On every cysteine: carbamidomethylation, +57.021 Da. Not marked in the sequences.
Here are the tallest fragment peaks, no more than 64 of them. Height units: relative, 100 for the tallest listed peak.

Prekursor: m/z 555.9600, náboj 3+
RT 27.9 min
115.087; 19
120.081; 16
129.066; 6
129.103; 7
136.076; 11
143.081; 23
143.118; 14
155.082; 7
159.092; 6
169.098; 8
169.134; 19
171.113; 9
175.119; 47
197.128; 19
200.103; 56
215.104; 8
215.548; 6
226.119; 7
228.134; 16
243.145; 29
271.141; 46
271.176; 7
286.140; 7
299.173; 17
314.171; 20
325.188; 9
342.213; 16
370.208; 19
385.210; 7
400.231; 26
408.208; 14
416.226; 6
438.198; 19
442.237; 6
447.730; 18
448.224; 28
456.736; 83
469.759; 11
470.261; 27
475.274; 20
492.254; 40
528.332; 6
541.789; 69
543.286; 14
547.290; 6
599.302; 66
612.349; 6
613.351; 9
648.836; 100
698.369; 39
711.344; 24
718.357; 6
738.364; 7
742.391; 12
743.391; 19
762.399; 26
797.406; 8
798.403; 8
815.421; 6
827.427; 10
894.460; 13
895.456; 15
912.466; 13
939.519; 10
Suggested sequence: AAGAVVDVAPPGADGSRR - high
Mods: none
Molecular formula: C69H116N24O24
Error: -0.8 ppm
Matched intensity: 74%
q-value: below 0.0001
Protein's organism: Frankia alni
Order taken from the database: G12-D14, G15-R17
Peaks accounted for: y13++ 648.836, y9++ 456.736, y11++ 541.789, y12++ 599.302, b3 200.103, y1 175.119, b4 271.141, y10++ 492.254, y14++ 698.369, a4 243.145, y9-NH3++ 448.224, y16++ 762.399, b2 143.081, int. VVD 314.171, y4 475.274, a2 115.087, b5 370.208, int. PPGAD 438.198, y9-H2O++ 447.730, int. AGAV 299.173, a5 342.213, int. GAV 228.134, int. AV-CO 143.118, y8++ 408.208, y9 912.466, y9-H2O 894.460, int. AV 171.113, int. VD 215.104, int. AP 169.098, y8-H2O 797.406, int. DVA 286.140, int. PGA 226.119, int. PG 155.082, int. AVVD 385.210, y7 718.357, int. AG 129.066

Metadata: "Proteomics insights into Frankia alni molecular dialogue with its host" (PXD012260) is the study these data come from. Organism of origin: Frankia alni ACN14a. Sample details: strain: ACN14a. Digestion protease: trypsin. Run on Q Exactive.